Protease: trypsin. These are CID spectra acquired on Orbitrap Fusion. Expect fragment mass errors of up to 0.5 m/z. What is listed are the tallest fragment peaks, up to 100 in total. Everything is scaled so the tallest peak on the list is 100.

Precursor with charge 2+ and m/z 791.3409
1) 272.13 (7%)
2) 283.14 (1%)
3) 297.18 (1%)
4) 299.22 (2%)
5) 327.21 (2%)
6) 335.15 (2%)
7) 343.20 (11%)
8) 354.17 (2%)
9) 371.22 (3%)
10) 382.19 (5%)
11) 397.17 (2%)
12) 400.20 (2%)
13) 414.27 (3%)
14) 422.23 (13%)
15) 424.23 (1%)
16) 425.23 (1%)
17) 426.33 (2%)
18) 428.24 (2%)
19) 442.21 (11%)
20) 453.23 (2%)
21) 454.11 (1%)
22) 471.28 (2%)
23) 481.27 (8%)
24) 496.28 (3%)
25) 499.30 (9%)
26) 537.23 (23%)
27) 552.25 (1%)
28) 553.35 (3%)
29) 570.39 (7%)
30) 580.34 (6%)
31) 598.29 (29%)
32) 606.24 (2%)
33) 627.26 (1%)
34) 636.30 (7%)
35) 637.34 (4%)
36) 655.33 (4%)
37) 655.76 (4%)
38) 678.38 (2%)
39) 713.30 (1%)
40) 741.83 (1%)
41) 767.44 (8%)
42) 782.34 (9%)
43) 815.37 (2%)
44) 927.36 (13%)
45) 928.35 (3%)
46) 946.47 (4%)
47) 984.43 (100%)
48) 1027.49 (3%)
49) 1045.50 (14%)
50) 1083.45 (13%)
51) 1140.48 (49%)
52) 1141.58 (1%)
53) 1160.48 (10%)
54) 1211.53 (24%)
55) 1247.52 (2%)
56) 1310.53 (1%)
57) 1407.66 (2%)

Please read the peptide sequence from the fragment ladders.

With m/z 791.3409 and charge 2+, the precursor has a neutral mass of 1580.667 Da.

y-ion series, C-terminus onward, starting at 19.018 (water plus a proton):
y2 335.15: +316.13 = a gap, perhaps C(+57.02) + R
y3 422.23: +87.08 = S
y4 537.23: +115.00 = D
y5 636.30: +99.07 = V
y6 767.44: +131.14 = M
y7 927.36: +159.92 = C(+57.02)
y8 984.43: +57.07 = G
y9 1083.45: +99.02 = V
y10 1140.48: +57.03 = G
y11 1211.53: +71.05 = A
What is left from the last y ion to MH+: 370.14 = a gap, not read here

b series, N-terminal end first, starting from the mass of a proton (1.007):
b 272.13: +271.12 = a gap, perhaps D + R
b 371.22: +99.09 = V
b 442.21: +70.99 = A
b 499.30: +57.09 = G
b 598.29: +98.99 = V
b 655.33: +57.04 = G
b 815.37: +160.04 = C(+57.02)
b 946.47: +131.10 = M
b 1045.50: +99.03 = V
b 1160.48: +114.98 = D
b 1247.52: +87.04 = S
The gap from the last b ion to the whole peptide (MH+, less water) is 316.14, which corresponds to a gap, perhaps C(+57.02) + R

So far the sequence reads {271.12}VAGVGC[Carbamidomethyl]MVDS{316.13}, with masses in place of the unread parts.

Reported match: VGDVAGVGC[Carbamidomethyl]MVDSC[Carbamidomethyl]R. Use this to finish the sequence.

- VGD: calculated 271.117, observed 271.12
- C[Carbamidomethyl]R: calculated 316.132, observed 316.13
Whole peptide: calculated 1580.675 Da, measured 1580.667.

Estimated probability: 0.99
Peak assignments:
272.13	b3
335.15	y2
343.20	a4
371.22	b4
414.27	a5
422.23	y3
424.23	b5-H2O
442.21	b5
481.27	b6-H2O
499.30	b6
537.23	y4
570.39	a7
580.34	b7-H2O
598.29	b7
606.24	y11++
636.30	y5
655.33	b8
655.76	y12++
767.44	y6
782.34	parent-H2O++
815.37	b9
927.36	y7
946.47	b10
984.43	y8
1027.49	b11-H2O
1045.50	b11
1083.45	y9
1140.48	y10
1141.58	y10 iso1
1160.48	b12
1211.53	y11
1247.52	b13